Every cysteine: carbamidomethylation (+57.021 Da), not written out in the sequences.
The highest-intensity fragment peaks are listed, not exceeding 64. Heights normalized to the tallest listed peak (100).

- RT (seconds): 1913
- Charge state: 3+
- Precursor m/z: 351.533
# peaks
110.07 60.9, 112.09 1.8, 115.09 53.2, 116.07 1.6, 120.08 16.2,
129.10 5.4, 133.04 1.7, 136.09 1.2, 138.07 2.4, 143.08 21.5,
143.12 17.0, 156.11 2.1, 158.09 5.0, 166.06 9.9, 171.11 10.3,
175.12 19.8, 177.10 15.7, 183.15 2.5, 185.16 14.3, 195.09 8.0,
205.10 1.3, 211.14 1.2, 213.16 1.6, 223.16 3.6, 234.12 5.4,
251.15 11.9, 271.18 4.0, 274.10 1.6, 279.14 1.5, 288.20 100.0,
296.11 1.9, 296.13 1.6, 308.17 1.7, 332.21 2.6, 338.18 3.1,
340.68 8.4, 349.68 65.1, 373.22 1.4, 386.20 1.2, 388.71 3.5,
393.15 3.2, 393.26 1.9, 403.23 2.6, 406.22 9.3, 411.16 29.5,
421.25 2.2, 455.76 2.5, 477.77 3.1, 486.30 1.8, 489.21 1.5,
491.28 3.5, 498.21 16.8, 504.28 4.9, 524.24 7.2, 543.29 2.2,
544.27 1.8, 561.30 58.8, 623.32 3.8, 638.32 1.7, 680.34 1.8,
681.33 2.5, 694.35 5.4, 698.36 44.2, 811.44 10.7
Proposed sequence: AAVIHGTDLR [0.99]
Theoretical neutral mass: 1051.5774 Da | Cleavages seen: 9 of 9 | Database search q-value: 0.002 | Order not fixed by the main ion series: none
Identified fragments: 110.07 (imm(H)), 112.09 (imm(R-17)), 115.09 (a2), 143.08 (b2), 143.12 (int. AV-28), 158.09 (y1-17), 171.11 (int. AV), 175.12 (y1), 185.16 (int. VI-28), 195.09 (int. HG), 213.16 (int. VI), 223.16 (int. IH-28), 251.15 (int. IH), 271.18 (y2-17), 274.10 (int. GTD), 288.20 (y2), 296.13 (int. HGT), 308.17 (int. IHG), 340.68 (y6-18^2), 349.68 (y6^2), 386.20 (y3-17), 403.23 (y3), 406.22 (y7^2), 411.16 (int. HGTD), 421.25 (int. AVIH), 455.76 (y8^2), 491.28 (y9^2), 504.28 (y4), 543.29 (y5-18), 544.27 (y5-17), 561.30 (y5), 680.34 (y6-18), 681.33 (y6-17), 698.36 (y6), 811.44 (y7)

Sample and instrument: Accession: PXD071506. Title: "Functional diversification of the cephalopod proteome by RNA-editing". The study's record names Homo sapiens and Doryteuthis pealeii. Multi-protease digestion for abundance proteomics, phosphopeptide enrichment, and solvent-shift protein stability assays; LC-MS/MS on an Orbitrap Exploris 480. The protease here was trypsin. The peptide ions were fragmented by HCD; the mass spectrometer was Orbitrap Exploris 480.